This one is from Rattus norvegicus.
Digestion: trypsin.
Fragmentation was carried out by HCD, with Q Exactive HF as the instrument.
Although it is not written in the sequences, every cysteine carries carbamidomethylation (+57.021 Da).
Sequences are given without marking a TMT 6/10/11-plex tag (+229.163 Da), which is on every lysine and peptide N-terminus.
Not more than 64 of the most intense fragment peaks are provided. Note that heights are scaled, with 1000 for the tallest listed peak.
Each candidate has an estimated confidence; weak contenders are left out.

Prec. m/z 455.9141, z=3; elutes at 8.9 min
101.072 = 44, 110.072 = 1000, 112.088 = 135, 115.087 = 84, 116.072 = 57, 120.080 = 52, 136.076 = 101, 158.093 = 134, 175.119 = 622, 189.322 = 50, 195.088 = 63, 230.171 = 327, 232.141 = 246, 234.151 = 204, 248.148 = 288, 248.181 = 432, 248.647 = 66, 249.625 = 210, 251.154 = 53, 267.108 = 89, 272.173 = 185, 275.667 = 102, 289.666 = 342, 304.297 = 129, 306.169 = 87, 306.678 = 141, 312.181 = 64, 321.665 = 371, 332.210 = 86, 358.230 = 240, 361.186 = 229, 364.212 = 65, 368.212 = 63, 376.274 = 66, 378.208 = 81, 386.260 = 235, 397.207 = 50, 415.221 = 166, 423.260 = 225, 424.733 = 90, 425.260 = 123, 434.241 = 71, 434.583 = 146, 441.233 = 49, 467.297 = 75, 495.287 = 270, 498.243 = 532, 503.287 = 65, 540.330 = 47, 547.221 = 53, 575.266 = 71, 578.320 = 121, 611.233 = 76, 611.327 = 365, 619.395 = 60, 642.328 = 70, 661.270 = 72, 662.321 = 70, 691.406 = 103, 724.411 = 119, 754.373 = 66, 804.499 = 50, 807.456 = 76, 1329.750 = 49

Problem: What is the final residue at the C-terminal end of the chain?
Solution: R, that is, arginine.

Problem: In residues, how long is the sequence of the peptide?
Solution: Peptide length = 9 residues.

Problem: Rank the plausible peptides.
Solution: QHM[Oxidation]LLHEGR
Estimated confidence: high, 99%

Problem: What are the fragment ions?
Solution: 175.119 (y1) | 232.141 (y2) | 361.186 (y3) | 498.243 (y4) | 249.625 (y4^2) | 611.327 (y5) | 306.169 (y5^2) | 724.411 (y6) | 358.230 (b1) | 495.287 (b2) | 248.148 (b2^2) | 642.328 (b3) | 321.665 (b3^2) | 378.208 (b4^2) | 158.093 (y1-NH3) | 691.406 (b4-CH4SO) | 804.499 (b5-CH4SO) | 467.297 (a2) | 434.583 (prec-CH4SO^3) | 267.108 (HE internal) | 101.072 (immonium Q) | 110.072 (immonium H) | 112.088 (immonium R-NH3) | 230.171 (intact tag)

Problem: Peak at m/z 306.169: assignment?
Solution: The ion y5^2 gives the peak at m/z 306.169; it corresponds to the last 5 residues (LHEGR), charge 2+.

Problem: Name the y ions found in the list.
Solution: y1, y2, y3, y4, y5 and y6.

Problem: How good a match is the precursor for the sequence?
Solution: That is an error of +1.4 ppm, since the calculated m/z is 455.9135.